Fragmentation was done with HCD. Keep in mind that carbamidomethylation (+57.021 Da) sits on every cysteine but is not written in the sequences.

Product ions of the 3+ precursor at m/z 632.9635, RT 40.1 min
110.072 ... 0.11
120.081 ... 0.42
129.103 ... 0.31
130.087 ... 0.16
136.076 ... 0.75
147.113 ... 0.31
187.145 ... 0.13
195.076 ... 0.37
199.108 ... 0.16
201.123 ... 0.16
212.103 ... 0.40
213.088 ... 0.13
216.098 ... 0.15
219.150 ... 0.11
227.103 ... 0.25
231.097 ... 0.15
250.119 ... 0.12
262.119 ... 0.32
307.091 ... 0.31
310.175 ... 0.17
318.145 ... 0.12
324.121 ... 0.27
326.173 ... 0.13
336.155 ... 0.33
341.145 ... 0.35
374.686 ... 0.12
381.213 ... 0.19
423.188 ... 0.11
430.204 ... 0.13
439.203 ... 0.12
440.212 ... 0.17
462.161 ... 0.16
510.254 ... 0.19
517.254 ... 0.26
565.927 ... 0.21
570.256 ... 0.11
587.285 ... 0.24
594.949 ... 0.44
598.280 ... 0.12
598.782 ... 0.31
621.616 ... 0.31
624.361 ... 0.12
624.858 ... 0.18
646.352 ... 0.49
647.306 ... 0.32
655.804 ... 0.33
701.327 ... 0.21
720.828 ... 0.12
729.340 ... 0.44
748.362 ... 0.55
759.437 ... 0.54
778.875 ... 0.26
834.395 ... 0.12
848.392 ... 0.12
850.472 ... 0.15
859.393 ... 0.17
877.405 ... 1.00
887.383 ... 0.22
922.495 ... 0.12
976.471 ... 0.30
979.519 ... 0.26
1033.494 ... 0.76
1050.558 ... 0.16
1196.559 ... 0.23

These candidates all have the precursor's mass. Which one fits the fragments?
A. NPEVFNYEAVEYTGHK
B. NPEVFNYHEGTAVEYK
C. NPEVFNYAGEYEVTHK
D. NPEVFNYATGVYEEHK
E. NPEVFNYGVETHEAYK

Answer E: NPEVFNYGVETHEAYK.

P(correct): 99%
Fragment ions:
110.07,H immonium
120.08,F immonium
129.10,y1-H2O+
130.09,y1-NH3+
136.08,Y immonium
147.11,y1+
195.08,b2-NH3+
199.11,internal PE-CO
212.10,b2+
213.09,internal ET-H2O
227.10,internal PE
231.10,internal ET
262.12,internal FN
310.18,y2+
324.12,b3-NH3+
326.17,internal PEV
341.15,b3+
374.69,y6++
381.21,y3+
423.19,b4-NH3+
430.20,y7-H2O++
439.20,y7++
440.21,b4+
510.25,y4+
517.25,y9++
570.26,b5-NH3+
587.29,b5+
594.95,y15+++
598.78,y10++
655.80,y11++
701.33,b6+
720.83,y12-NH3++
729.34,y12++
748.36,y6+
778.88,y13++
834.40,y14-H2O++
859.39,y7-H2O+
877.41,y7+
976.47,y8+
1033.49,y9+
1196.56,y10+